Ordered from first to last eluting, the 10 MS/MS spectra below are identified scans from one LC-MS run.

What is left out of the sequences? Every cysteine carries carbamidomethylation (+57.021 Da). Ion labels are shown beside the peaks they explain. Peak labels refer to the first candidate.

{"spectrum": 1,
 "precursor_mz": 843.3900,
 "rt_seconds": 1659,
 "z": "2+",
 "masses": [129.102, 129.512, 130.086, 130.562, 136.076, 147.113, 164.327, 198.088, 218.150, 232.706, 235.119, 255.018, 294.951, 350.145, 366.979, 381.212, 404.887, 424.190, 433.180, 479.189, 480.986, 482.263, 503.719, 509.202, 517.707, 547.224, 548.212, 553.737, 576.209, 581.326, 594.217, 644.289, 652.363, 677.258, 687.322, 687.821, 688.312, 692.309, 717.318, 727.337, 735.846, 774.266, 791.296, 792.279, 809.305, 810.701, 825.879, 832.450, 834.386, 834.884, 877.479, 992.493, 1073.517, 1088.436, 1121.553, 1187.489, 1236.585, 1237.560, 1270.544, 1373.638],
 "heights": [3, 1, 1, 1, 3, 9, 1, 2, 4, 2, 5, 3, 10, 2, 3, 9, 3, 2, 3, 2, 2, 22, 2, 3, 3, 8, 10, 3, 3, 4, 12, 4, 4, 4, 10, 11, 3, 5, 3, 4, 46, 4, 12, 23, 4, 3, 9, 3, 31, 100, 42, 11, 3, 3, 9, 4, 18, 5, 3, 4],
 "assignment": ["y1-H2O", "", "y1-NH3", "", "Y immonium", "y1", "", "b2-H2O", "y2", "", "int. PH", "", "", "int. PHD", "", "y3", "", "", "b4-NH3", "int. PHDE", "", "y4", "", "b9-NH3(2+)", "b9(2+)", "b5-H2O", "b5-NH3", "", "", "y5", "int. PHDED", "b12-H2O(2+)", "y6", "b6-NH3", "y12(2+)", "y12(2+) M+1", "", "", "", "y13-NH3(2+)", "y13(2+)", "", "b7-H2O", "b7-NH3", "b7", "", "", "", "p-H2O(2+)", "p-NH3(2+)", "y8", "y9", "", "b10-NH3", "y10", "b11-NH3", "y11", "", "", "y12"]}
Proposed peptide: QSPHDEDPQAVTYAK (confidence 99%)
Theoretical neutral mass: 1684.7693 Da
From protein: Leukocyte immunoglobulin-like receptor subfamily B member 4 (LILRB4, Q8NHJ6)
Residues whose order the peaks leave open: Q1-S2, P8-Q9

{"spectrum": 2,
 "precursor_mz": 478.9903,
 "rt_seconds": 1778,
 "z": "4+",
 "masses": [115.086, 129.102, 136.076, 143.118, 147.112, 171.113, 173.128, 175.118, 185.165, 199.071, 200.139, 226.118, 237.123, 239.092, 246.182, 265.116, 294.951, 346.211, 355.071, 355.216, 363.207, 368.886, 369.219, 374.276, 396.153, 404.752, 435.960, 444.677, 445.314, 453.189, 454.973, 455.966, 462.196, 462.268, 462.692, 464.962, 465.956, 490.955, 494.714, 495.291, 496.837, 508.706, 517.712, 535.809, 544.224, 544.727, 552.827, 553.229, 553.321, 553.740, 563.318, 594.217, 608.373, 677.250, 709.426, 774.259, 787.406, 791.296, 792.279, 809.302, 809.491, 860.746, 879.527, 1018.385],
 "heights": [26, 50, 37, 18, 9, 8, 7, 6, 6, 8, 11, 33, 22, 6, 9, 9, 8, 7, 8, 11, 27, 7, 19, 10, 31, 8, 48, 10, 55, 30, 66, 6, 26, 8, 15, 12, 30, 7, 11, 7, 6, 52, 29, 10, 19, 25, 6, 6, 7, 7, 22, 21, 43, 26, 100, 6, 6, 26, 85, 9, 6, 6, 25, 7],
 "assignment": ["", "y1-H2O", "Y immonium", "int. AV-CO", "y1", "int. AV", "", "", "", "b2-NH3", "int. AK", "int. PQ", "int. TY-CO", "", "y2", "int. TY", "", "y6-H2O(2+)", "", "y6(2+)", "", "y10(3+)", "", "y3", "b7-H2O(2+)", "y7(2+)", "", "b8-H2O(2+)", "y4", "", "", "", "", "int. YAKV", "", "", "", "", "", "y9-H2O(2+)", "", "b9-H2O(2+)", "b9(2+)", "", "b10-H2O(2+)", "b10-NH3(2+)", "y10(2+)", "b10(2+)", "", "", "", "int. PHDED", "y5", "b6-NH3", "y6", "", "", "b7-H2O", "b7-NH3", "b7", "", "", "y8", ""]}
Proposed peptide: QSPHDEDPQAVTYAKVK (confidence 99%)
Theoretical neutral mass: 1911.9327 Da
From protein: Leukocyte immunoglobulin-like receptor subfamily B member 4 (LILRB4, Q8NHJ6)
Residues whose order the peaks leave open: Q1-D7, P8-Q9

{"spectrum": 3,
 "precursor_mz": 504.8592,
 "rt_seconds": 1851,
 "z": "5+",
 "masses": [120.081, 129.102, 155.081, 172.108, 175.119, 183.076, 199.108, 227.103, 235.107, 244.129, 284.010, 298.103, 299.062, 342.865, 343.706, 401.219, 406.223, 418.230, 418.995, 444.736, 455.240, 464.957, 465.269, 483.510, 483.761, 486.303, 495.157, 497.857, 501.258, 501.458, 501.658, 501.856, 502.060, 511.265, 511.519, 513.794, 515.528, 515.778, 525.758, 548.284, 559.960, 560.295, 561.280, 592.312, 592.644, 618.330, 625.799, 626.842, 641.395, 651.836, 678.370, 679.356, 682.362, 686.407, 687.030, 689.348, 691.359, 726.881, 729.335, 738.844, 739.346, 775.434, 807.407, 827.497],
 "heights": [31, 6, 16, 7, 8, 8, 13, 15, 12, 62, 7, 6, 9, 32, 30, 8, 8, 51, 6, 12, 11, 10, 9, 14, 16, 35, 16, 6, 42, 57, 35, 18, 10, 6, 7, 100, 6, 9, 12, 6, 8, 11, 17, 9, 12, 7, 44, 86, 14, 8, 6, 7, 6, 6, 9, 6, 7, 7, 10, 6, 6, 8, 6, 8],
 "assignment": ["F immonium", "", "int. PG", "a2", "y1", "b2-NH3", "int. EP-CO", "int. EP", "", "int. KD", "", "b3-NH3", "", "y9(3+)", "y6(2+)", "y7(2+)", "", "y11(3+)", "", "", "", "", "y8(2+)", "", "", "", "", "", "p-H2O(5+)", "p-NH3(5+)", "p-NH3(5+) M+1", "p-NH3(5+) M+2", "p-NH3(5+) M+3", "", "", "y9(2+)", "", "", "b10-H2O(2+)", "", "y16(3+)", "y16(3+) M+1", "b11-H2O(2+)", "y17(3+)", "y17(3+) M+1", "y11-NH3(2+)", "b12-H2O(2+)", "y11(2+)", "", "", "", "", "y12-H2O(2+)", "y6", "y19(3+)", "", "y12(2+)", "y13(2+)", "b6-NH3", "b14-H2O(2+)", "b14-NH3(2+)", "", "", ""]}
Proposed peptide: QADFQRPPGAAEPEPKDGGLQRR (confidence 99%)
Theoretical neutral mass: 2519.2629 Da
From protein: Leukocyte immunoglobulin-like receptor subfamily B member 4 (LILRB4, Q8NHJ6)
Residues whose order the peaks leave open: Q1-F4, Q5-R6, P8-A10, P13-E14, G18-R22

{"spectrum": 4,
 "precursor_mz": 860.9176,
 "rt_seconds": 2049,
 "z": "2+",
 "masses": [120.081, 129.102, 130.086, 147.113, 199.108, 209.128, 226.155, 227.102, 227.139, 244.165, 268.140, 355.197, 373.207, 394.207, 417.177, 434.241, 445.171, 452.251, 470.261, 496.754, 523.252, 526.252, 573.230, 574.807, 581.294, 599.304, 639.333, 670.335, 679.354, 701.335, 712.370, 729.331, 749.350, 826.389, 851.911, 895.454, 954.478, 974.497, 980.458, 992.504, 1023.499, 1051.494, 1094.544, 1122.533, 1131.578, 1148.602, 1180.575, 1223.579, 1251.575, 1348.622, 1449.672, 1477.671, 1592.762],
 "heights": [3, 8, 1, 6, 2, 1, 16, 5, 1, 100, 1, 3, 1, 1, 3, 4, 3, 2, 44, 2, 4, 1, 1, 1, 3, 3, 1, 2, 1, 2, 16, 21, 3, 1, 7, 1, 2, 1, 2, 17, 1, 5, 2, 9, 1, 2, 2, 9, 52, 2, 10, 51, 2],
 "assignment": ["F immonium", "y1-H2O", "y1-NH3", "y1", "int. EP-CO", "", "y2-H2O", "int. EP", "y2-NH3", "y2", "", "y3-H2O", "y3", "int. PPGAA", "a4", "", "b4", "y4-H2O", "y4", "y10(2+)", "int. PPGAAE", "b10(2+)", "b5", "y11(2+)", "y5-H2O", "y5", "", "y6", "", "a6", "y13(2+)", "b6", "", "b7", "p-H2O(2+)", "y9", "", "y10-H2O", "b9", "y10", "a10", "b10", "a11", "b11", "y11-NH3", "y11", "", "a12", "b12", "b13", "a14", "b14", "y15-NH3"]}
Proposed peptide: [Gln->pyro-Glu]-QADFQRPPGAAEPEPK (confidence 99%)
Theoretical neutral mass: 1719.8216 Da
From protein: Leukocyte immunoglobulin-like receptor subfamily B member 4 (LILRB4, Q8NHJ6)
Residues whose order the peaks leave open: Q1-D3, P8-G9

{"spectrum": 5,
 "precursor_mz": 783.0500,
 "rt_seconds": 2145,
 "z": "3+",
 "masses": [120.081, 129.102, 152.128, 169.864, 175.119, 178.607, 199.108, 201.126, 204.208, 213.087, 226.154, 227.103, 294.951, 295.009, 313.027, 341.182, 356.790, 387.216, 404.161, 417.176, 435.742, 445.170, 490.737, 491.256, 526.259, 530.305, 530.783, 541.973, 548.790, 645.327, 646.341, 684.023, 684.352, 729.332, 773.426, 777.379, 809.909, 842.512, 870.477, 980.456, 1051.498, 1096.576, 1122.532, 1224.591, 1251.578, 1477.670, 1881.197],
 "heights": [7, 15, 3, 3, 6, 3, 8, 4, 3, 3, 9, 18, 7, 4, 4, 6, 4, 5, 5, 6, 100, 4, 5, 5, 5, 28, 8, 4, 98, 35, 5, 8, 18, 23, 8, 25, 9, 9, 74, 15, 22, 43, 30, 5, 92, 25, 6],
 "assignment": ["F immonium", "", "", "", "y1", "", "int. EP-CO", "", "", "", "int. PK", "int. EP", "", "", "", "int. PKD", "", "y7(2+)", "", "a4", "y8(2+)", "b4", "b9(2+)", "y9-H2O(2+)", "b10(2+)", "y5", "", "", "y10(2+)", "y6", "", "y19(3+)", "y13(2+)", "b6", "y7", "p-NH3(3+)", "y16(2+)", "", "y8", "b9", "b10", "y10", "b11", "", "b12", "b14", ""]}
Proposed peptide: [Gln->pyro-Glu]-QADFQRPPGAAEPEPKDGGLQR (confidence 99%)
Theoretical neutral mass: 2346.1353 Da
From protein: Leukocyte immunoglobulin-like receptor subfamily B member 4 (LILRB4, Q8NHJ6)
Residues whose order the peaks leave open: Q1-D3, Q5-R6, P7-G9, P13-E14, G18-Q21

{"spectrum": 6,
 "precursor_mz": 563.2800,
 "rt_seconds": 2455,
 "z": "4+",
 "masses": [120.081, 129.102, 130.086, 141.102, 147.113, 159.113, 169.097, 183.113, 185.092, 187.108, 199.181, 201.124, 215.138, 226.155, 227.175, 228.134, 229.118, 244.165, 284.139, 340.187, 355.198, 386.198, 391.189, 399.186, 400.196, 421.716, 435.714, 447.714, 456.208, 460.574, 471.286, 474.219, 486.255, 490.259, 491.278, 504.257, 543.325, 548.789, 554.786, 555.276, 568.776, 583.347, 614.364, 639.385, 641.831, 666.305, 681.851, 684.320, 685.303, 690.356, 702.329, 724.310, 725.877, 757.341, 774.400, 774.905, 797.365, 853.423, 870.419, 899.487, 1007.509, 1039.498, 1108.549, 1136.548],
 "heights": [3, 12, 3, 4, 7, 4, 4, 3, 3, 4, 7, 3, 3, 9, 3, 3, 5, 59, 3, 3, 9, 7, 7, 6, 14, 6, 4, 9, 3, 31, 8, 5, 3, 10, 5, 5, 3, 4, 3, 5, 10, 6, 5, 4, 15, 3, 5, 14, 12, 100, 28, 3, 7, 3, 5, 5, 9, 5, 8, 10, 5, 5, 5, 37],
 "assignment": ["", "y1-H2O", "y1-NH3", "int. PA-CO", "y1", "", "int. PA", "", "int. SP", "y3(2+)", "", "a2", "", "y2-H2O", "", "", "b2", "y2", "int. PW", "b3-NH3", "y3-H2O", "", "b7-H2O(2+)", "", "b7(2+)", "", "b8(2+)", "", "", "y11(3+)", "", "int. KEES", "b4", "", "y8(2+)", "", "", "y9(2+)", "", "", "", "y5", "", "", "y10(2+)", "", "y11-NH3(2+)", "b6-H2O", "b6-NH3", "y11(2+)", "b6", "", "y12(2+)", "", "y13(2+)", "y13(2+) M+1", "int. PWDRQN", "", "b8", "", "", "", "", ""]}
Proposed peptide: LDKEESPAPWDRQNPLEPK with an M+1 precursor (confidence 90%)
Theoretical neutral mass: 2248.1124 Da
From protein: Leukocyte immunoglobulin-like receptor subfamily B member 4 (LILRB4, Q8NHJ6)
Residues whose order the peaks leave open: L1-D2, K3-E4, E5-S6, R12-N14, P15-L16

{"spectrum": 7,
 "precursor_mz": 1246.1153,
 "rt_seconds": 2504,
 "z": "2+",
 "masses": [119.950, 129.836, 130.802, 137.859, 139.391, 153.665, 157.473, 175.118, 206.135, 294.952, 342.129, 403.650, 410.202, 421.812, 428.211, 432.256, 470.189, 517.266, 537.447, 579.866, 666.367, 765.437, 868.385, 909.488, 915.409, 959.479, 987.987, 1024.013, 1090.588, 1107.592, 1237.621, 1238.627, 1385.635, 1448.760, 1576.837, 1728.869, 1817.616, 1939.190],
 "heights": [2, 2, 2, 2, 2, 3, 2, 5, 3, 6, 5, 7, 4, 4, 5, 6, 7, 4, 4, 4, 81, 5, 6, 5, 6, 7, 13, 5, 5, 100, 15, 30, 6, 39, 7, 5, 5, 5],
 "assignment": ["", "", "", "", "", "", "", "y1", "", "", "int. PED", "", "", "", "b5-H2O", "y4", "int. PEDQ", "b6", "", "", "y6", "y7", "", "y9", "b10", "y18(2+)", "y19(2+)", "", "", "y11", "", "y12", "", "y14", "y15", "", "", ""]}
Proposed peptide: SVSTAAGPEDQPLMPTGSVPHSGLR (confidence 90%)
Theoretical neutral mass: 2490.2173 Da
From protein: Leukocyte immunoglobulin-like receptor subfamily B member 4 (LILRB4, Q8NHJ6)
Residues whose order the peaks leave open: S1-A6, P8-D10, P12-L13, P15-T16, G17-S18, P20-H21, S22-L24

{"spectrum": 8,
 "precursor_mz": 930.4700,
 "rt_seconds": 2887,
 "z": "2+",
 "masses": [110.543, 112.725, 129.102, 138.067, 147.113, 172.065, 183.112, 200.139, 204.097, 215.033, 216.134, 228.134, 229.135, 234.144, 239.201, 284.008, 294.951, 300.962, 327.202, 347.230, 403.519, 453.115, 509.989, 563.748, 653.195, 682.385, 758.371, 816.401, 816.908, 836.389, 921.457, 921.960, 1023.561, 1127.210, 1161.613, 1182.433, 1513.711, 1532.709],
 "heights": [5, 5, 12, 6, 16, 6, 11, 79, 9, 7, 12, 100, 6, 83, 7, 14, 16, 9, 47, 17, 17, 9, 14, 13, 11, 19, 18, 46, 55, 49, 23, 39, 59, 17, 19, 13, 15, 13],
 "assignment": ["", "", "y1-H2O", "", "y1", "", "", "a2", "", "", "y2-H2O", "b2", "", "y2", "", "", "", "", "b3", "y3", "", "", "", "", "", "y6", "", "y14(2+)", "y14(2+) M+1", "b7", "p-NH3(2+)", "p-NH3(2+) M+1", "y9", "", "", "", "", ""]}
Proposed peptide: NIVQEDHPIMSFTISK with an M+1 precursor (confidence 90%)
Theoretical neutral mass: 1857.9295 Da
From protein: WD repeat-containing protein 26 (WDR26, Q9H7D7)
Residues whose order the peaks leave open: N1-I2, Q4-H7, P8-M10, S11-T13

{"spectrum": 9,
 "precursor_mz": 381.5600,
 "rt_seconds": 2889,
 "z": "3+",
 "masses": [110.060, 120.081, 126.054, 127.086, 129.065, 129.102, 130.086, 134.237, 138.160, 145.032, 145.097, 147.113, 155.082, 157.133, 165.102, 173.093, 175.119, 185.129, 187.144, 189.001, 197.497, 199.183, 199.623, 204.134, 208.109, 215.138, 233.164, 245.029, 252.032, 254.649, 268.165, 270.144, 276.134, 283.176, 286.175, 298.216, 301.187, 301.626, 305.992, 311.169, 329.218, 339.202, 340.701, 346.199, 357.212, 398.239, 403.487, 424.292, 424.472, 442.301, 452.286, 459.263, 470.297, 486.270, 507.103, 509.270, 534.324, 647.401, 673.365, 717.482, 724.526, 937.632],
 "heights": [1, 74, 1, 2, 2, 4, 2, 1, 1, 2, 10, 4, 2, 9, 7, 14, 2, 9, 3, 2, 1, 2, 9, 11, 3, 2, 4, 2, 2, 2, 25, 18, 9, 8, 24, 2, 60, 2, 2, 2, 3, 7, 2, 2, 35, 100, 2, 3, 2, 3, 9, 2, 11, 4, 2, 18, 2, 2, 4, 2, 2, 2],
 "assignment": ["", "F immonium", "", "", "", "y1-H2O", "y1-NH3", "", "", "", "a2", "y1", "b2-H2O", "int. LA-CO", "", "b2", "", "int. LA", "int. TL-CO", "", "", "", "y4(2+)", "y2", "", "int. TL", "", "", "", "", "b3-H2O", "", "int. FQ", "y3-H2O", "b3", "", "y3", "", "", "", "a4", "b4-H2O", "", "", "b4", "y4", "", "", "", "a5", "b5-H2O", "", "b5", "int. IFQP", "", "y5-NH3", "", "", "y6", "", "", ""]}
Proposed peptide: ATLAIFQPPGK (confidence 90%)
Theoretical neutral mass: 1141.6495 Da
From protein: Voltage-dependent calcium channel beta subunit-associated regulatory protein (CBARP, Q8N350)
Residues whose order the peaks leave open: A1-T2, F6-Q7

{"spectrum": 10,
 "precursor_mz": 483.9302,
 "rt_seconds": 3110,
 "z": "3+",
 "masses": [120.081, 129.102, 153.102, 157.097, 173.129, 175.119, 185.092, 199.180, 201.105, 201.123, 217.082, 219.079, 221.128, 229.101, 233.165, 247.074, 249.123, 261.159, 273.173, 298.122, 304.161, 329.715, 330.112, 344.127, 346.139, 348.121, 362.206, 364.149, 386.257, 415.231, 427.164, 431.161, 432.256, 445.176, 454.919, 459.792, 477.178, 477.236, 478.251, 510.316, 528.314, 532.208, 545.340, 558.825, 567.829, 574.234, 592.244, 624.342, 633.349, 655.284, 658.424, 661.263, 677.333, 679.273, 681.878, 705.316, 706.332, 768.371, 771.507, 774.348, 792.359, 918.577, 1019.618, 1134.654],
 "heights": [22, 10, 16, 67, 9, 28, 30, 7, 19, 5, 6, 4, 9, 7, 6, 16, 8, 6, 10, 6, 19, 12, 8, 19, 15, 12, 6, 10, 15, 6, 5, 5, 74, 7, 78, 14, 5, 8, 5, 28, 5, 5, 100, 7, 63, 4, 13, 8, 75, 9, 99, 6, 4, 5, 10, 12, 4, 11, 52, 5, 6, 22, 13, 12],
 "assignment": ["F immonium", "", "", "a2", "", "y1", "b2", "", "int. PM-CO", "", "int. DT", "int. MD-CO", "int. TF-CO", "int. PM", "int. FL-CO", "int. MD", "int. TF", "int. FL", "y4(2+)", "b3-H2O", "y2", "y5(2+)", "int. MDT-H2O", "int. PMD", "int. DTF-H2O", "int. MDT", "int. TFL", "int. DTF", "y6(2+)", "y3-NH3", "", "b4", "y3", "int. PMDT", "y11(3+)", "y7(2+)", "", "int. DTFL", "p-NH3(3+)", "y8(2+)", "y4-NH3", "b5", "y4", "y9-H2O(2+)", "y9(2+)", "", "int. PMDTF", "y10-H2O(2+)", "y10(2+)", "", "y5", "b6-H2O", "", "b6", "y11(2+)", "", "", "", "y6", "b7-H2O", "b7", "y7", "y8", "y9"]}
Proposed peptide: SPMDTFLLIKER (confidence 99%)
Theoretical neutral mass: 1448.7697 Da
From protein: Leukocyte immunoglobulin-like receptor subfamily B member 4 (LILRB4, Q8NHJ6)
Residues whose order the peaks leave open: none

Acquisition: The sample was prepared from Homo sapiens. The digest was prepared with trypsin. The method of fragmentation was HCD.